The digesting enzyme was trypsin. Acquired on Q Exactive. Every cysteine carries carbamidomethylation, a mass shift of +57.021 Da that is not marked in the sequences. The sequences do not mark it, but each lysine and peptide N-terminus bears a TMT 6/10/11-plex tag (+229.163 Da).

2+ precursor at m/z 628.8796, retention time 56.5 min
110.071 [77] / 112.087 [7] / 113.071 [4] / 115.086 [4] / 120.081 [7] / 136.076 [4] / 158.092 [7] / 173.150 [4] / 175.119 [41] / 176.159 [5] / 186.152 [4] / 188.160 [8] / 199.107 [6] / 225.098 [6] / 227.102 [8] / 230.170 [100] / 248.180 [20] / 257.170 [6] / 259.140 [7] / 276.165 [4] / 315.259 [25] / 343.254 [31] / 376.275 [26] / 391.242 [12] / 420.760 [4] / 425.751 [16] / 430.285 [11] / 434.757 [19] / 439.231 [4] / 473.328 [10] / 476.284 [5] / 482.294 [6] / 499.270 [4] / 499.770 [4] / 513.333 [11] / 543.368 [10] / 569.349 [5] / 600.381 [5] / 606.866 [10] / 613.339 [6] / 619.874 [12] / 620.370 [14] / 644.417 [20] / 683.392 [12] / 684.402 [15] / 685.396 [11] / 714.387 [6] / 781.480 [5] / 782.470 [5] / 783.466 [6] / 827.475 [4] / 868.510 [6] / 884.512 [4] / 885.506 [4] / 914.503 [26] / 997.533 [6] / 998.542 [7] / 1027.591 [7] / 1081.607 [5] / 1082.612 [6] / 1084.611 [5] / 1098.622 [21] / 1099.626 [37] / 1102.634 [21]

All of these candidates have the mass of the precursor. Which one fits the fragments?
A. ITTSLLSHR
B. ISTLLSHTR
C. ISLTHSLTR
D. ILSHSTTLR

Answer: C (ISLTHSLTR). Matched b and y ions per candidate: 3 for A, 8 for B, 15 for C and 7 for D.

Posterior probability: 99%
Peaks accounted for: 230.170 = intact tag, 110.071 = imm(H), 175.119 = y(1), 343.254 = b(1), 914.503 = y(8), 315.259 = a(1), 644.417 = b(4), 434.757 = b(6)(2+), 425.751 = b(6)-H2O(2+), 620.370 = precursor-NH3(2+), 391.242 = b(5)(2+), 619.874 = precursor-H2O(2+), 430.285 = b(2), 543.368 = b(3), 112.087 = imm(R-NH3), 158.092 = y(1)-NH3, 259.140 = y(2)-NH3, 714.387 = y(6), 225.098 = HS internal, 482.294 = b(7)-H2O(2+), 868.510 = b(6), 613.339 = y(5), 781.480 = b(5), 476.284 = y(4), 827.475 = y(7), 276.165 = y(2), 439.231 = SLTH internal